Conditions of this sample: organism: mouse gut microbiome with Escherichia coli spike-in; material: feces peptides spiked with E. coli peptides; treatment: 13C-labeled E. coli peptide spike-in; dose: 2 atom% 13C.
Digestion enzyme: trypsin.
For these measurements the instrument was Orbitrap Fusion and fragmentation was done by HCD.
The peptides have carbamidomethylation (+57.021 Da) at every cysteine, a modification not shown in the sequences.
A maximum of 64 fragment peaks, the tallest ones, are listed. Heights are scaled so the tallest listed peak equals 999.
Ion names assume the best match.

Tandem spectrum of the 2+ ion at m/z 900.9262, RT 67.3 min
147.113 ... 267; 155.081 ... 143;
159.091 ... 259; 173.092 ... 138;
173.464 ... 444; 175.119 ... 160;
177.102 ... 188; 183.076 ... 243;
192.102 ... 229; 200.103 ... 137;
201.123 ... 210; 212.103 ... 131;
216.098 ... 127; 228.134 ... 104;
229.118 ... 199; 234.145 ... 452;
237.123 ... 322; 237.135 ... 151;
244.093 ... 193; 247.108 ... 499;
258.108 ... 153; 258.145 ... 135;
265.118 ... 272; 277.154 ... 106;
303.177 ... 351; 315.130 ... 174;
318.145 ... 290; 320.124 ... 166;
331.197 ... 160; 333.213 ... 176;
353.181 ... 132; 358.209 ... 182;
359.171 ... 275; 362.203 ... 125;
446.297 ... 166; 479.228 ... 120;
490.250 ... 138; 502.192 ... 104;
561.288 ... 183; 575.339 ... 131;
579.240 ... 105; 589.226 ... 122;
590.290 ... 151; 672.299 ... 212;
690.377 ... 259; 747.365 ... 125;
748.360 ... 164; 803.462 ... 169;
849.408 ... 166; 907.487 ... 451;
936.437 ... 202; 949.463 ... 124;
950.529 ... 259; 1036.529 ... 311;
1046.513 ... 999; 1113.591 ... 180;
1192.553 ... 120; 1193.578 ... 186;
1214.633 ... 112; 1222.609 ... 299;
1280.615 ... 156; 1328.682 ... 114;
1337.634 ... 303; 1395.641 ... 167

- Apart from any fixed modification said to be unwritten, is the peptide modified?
  No, nothing to report.

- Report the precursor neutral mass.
  First m/z − 1.00728, then × 2: 1799.838 Da.

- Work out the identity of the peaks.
  147.113: y1 +K, 234.145: y2 +S, 333.213: y3 +V, 446.297: y4 +L, 575.339: y5 +E, 907.487: y8 +GFQ, 1036.529: y9 +E, 1222.609: y10 +W, 1337.634: y11 +D, 265.118: b2 +YT, 579.240: b5 +AQD, 247.108: b2-H2O, 318.145: b3-H2O, 237.123: a2, 315.130: internal-AQD, 159.091: imm(W)

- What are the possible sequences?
  1) YTAQDWEGFQELVSK, firm

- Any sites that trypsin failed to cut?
  No, none.

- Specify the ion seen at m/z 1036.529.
  What appears at m/z 1036.529 is y9, namely the last 9 residues (EGFQELVSK), charge 1+.

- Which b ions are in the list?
  b2 and b5.

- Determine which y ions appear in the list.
  y1, y2, y3, y4, y5, y8, y9, y10 and y11.